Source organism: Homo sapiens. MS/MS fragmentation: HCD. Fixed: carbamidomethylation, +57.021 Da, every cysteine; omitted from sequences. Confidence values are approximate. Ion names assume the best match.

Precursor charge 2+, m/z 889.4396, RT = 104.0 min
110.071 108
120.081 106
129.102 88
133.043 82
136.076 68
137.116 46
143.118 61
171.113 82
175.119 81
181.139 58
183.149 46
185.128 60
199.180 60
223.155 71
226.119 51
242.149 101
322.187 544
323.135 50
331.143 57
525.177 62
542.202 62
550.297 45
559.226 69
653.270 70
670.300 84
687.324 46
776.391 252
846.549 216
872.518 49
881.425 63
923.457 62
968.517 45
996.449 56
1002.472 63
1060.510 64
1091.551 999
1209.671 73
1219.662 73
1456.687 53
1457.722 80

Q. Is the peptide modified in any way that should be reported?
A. No, nothing to report.

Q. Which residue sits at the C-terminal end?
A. R, that is, arginine.

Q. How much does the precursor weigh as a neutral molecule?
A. The calculation (m/z − 1.00728) × 2 returns 1776.865 Da.

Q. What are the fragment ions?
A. 1091.551 is y9; 322.187 is y2; 776.391 is y6; 120.081 is F immonium; 670.300 is b6-NH3; 133.043 is C(cam) immonium; 171.113 is b2; 175.119 is y1; 559.226 is b5; 1002.472 is b9; 542.202 is b5-NH3; 923.457 is y7; 143.118 is a2; 331.143 is b3; 1456.687 is b13; 687.324 is b6; 550.297 is y4

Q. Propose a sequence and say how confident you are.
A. LGCNNKPAFPELDFR, 0.99

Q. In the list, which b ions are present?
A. b2, b3, b5, b6, b9 and b13.

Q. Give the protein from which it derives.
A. Nucleotidyltransferase MB21D2 (MB21D2, Q8IYB1), residues 14 to 28.

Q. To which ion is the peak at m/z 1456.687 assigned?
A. That peak, m/z 1456.687, is b13: the first 13 residues (LGCNNKPAFPELD), charge 1+.

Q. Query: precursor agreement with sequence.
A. Expected m/z 889.4381; deviation +1.6 ppm.